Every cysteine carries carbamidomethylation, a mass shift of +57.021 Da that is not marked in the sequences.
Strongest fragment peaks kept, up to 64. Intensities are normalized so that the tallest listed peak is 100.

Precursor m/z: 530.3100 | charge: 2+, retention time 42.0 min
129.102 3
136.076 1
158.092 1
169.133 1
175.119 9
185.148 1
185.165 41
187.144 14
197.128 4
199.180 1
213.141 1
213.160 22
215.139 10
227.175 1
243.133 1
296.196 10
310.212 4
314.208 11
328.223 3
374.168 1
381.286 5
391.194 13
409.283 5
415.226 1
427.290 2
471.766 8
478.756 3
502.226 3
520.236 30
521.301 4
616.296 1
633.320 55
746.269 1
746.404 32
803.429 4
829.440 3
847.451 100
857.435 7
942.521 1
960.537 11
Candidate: VLTLLESER
Posterior probability: 90%
Also possible: n/a
Protein: Small ribosomal subunit protein eS28 (RPS28, P62857)
Position in protein: 55-63
Neutral mass: 1058.605 Da
Residues whose order the peaks leave open: S7-E8
What each peak is: 847.451 = y7 | 633.320 = y5 | 185.165 = a2 | 746.404 = y6 | 520.236 = y4 | 213.160 = b2 | 187.144 = int. LT-CO | 391.194 = y3 | 960.537 = y8 | 314.208 = b3 | 215.139 = int. LT | 296.196 = b3-H2O | 175.119 = y1 | 471.766 = y8-H2O 2+ | 409.283 = b4-H2O | 197.128 = int. LT-H2O | 521.301 = precursor-H2O 2+ | 310.212 = int. LTL-H2O | 829.440 = y7-H2O | 328.223 = int. LTL | 502.226 = y4-H2O | 427.290 = b4 | 415.226 = y7-H2O 2+ | 942.521 = y8-H2O | 374.168 = y3-NH3 | 616.296 = y5-NH3 | 243.133 = int. LE | 158.092 = y1-NH3 | 199.180 = int. LL-CO | 227.175 = int. LL

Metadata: The sample originates from Homo sapiens. Method used for fragmentation: HCD.